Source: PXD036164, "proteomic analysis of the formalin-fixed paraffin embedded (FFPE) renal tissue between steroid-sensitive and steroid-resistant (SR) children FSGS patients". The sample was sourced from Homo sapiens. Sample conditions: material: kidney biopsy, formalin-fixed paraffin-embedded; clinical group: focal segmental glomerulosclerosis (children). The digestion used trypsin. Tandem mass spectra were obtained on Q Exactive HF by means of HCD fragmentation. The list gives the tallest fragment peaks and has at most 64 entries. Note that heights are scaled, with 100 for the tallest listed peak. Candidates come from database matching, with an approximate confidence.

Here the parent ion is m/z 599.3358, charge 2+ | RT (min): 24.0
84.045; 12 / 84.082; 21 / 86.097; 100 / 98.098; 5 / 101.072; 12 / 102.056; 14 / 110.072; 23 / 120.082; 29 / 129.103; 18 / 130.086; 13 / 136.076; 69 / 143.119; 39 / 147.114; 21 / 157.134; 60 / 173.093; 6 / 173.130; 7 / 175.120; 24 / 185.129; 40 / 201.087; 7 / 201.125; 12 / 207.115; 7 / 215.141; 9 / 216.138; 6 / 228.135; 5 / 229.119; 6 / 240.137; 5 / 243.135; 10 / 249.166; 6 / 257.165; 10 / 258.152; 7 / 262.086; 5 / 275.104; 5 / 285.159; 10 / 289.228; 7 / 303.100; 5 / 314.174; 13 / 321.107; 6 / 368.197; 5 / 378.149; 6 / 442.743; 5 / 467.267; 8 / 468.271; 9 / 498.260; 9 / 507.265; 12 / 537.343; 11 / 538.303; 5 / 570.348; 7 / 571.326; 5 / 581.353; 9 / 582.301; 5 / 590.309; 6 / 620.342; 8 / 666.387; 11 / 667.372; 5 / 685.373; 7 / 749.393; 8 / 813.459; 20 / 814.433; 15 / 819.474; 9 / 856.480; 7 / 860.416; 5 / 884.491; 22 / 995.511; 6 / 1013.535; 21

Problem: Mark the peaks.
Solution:
y1: 147.114
y2: 289.228
y4: 537.343
y5: 666.387
y6: 813.459
y7: 884.491
y7 2+: 442.743
y8: 1013.535
y8 2+: 507.265
b2: 185.129
b3: 314.174
y1-H2O: 129.103
y1-NH3: 130.086
y8-H2O: 995.511
y8-H2O 2+: 498.260
a2: 157.134
internal EA-CO: 173.093
internal EA: 201.087
internal LE-CO: 215.141
internal LE: 243.135
immonium E-H2O: 84.045
immonium K-NH3: 84.082
immonium L/I: 86.097
immonium E: 102.056
immonium F: 120.082

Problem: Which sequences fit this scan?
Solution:
- ALEAFETFK[Methyl]K (confidence 0.90)